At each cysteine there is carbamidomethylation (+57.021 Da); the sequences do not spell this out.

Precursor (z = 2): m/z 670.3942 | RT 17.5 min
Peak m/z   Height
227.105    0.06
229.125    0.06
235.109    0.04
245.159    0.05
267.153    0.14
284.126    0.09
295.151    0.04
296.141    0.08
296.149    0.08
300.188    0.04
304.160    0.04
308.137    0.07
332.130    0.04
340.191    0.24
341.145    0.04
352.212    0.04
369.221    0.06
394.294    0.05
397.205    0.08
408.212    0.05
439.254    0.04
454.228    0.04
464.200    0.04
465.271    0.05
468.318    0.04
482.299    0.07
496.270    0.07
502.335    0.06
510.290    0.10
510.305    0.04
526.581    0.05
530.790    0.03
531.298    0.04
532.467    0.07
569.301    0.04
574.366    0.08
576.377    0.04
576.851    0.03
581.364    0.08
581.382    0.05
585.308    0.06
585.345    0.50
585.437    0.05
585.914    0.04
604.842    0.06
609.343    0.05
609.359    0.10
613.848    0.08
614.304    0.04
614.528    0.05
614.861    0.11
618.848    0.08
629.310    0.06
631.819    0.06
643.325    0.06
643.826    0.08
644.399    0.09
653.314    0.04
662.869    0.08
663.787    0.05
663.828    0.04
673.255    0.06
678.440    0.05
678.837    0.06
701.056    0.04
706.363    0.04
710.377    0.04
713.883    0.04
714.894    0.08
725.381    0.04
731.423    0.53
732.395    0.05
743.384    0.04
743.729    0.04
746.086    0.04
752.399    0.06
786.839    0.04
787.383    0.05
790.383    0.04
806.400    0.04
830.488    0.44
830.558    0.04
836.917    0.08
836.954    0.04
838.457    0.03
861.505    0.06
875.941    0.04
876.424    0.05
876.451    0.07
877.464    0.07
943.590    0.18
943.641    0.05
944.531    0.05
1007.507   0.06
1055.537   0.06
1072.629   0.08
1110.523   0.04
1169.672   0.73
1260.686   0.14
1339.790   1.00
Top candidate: LGPELVSAAEILK 0.99
Precursor error: -1.5 ppm; Intensity explained: 35%; Bond coverage: 8 of 12; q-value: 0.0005; Neutral mass: 1338.774 Da
Fragment annotation: 1169.67 y11, 731.42 y7, 585.35 y11²⁺, 830.49 y8, 943.59 y9, 609.36 b6, 510.29 b5, 644.40 y6, 1072.63 y10, 397.21 b4, 581.36 a6, 613.85 y12²⁺, 604.84 y12-H2O²⁺, 439.25 internal PELV, 838.46 b9

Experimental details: The proteins were cleaved with trypsin. The instrument in this experiment was autoflex; ions were fragmented by CID.